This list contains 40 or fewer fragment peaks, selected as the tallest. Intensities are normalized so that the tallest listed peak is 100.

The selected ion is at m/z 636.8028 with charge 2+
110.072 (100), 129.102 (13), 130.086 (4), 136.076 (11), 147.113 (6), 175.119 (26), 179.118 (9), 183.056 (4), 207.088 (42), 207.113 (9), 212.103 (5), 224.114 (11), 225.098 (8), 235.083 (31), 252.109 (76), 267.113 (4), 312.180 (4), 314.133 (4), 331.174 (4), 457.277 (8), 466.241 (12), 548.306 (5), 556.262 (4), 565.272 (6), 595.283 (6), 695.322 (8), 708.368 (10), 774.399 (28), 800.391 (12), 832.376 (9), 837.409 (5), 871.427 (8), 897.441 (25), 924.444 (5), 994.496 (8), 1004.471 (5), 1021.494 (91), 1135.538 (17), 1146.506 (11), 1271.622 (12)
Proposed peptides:
- HNPSELEYQR [99%]
Chemical formula: C54H81N17O19
Monoisotopic mass: 1271.5895 Da
Precursor mass error: +1.2 ppm
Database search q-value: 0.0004
Precursor neutral mass: 1271.591 Da
Explained peaks: y1 175.119, y3 466.241, y4 595.283, y5 708.368, y6 837.409, y7 924.444, y8 1021.494, y9 1135.538, b2 252.109, y8-NH3 1004.471, b2-NH3 235.083, a2 224.114, internal NP 212.103, internal PSE 314.133, internal PSELE 556.262, Imm-H 110.072, Imm-Y 136.076

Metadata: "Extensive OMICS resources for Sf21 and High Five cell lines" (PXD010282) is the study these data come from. The study covers Spodoptera frugiperda and Trichoplusia ni. The sample: strain: Sf21; material: cells; extract: tryptic peptides, high pH reversed-phase prefractionated; method: MaxQuant Andromeda peak list, HCD FTMS. Digest: trypsin. The peak lists were processed by MaxQuant, which moves fragments of known charge to their 1+ m/z.